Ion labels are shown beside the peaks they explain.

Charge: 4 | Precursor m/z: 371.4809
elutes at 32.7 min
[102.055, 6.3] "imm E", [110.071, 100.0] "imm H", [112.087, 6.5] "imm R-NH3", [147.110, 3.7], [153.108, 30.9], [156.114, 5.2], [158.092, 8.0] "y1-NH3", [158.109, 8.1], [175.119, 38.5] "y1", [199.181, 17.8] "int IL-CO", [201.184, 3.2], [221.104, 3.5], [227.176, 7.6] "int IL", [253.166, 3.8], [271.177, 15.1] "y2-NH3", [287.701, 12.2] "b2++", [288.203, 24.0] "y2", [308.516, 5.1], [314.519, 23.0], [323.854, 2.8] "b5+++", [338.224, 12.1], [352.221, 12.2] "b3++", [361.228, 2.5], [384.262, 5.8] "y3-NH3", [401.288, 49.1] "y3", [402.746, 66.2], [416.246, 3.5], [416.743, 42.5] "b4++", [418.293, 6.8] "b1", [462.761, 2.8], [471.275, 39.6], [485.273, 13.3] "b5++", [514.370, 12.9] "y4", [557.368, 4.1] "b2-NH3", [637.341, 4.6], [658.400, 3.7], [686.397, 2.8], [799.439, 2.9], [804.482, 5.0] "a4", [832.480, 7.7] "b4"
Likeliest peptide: (itraq8)-LREEHILLR (0.99)
Elemental formula: C59[13C]7H115N20[15N]O17; Theoretical neutral mass: 1481.8985 Da; Mass error: -2.7 ppm; Intensity explained: 64%; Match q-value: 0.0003; Neutral mass: 1481.894 Da; Order not shown by the fragments: none

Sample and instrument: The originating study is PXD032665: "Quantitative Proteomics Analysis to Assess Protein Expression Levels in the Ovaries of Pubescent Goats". Sampled organism(s): Capra hircus. Sample conditions: strain: Anhui white goat; material: ovary; itraq mix: prepubertal and pubertal ovaries. The proteins underwent trypsin digestion. The mass spectrometer was Q Exactive HF.